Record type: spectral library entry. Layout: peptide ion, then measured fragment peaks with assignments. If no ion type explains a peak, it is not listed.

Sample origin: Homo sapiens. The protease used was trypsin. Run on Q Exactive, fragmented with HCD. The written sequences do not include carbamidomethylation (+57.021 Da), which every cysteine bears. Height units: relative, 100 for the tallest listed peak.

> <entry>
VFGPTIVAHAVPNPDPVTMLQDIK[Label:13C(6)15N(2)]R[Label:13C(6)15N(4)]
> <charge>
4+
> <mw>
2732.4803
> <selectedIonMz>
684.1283
m/z|RelativeIntensity|annotation
110.072|8|Imm-H
120.081|100|Imm-F
127.087|6|internal-GP-28
155.081|4|internal-GP
169.133|19|internal-VP-28
184.108|6|internal-PN-28
185.092|5|internal-PD-28
185.127|14|y1
197.129|10|internal-VP
212.103|32|internal-PN
213.087|16|internal-PD
219.149|65|a2
247.144|16|b2
280.165|5|internal-PVT-18
298.176|7|internal-PVT
308.172|5|internal-VAH
379.207|8|internal-VAHA
424.182|15|internal-PNPD
434.320|7|y3
511.792|6|y8^2
549.349|5|y4
609.852|24|y10^2
677.404|11|y5
715.890|10|y12^2
790.485|13|y6
921.530|12|y7
993.550|7|b10
1022.577|30|y8
1121.644|6|y9
1218.697|39|y10
1430.779|5|y12
Probability: 0.99

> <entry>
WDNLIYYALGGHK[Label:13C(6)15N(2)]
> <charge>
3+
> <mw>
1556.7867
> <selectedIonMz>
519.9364
m/z|RelativeIntensity|annotation
110.072|13|Imm-H
136.076|100|Imm-Y
137.116|7|y1-18
155.127|5|y1
159.091|30|Imm-W
228.133|5|internal-NL
230.076|7|internal-DN
252.109|4|internal-GGH
292.185|6|y2
302.113|5|b2
343.159|7|internal-DNL
406.228|14|y4
416.155|6|b3
501.243|5|a4
512.215|10|b4-17
529.238|5|b4
590.349|12|y6
625.294|5|b5-17
753.413|11|y7
916.473|7|y8
Probability: 0.99